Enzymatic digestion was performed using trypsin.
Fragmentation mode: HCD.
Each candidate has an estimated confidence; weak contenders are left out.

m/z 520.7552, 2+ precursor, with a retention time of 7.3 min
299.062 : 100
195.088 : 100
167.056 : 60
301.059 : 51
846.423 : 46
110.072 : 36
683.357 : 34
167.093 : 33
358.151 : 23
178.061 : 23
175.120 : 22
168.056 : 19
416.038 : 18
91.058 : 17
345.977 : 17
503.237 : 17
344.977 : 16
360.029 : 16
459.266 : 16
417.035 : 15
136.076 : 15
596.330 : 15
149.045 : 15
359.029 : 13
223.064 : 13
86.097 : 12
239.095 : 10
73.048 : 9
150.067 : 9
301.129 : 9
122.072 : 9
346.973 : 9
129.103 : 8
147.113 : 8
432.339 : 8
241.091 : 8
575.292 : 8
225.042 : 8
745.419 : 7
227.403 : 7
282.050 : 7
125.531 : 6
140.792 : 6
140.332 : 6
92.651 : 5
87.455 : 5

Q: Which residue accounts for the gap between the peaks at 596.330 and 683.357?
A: The distance between the peaks is 87.027, which fits the residue mass of serine (S), 87.032.

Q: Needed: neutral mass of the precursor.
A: Applying (m/z − 1.00728) × 2 yields 1039.496 Da.

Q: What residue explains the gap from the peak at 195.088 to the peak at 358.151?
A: The match is tyrosine (Y): gap 163.063, residue mass 163.063.

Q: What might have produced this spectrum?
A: GHYSHGLNR [confident, 98%]

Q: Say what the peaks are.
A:
175.12 → y1
459.27 → y4
596.33 → y5
683.36 → y6
846.42 → y7
195.09 → b2
358.15 → b3
167.09 → a2
86.10 → imm(L/I)
110.07 → imm(H)
136.08 → imm(Y)

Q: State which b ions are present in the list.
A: b2 and b3.